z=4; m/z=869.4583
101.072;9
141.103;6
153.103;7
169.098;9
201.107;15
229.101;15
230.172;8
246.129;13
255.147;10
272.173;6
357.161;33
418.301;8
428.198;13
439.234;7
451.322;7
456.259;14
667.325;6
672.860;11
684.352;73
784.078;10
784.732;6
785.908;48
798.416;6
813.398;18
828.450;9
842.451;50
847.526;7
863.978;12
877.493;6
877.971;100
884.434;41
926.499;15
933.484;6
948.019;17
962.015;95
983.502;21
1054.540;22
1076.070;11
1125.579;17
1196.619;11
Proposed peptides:
* [+304.2071]-LGAEEERPGTPELAPAPMQAAAVAEPMPSPR [90%]
Modified residues: a TMTpro tag on the N-terminus
Calculated monoisotopic mass: 3473.7608 Da
Bond coverage: 18 of 30
Protein match: SH3 and multiple ankyrin repeat domains protein 3 (Shank3, Q4ACU6)
Protein positions: 1225-1255
Taxon: Mus musculus
Measured neutral mass: 3473.804 Da
Residues the ladder does not order: G2-E6, R7-T10, P11-E12, P17-M18, P26-M27, P28-S29, P30-R31
Interpreted peaks:
- 101.072: Imm-Q
- 141.103: int. AP-CO
- 169.098: int. AP
- 201.107: int. PM-CO
- 229.101: int. PM
- 255.147: y2-NH3
- 272.173: y2
- 357.161: int. PMQ
- 418.301: b1
- 428.198: int. APMQ
- 439.234: y4-NH3
- 456.259: y4
- 667.325: y6-NH3
- 672.860: b10++
- 684.352: y6
- 785.908: b12++
- 813.398: y7
- 842.451: b13++
- 877.971: b14++
- 884.434: y8
- 926.499: b15++
- 933.484: b6
- 962.015: b16++
- 983.502: y9
- 1054.540: y10
- 1076.070: b18++
- 1125.579: y11
- 1196.619: y12

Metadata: Sample species: Mus musculus. The sample: material: medial prefrontal cortex. Peptides were generated by digestion with trypsin. Spectrometer: Orbitrap Fusion Lumos.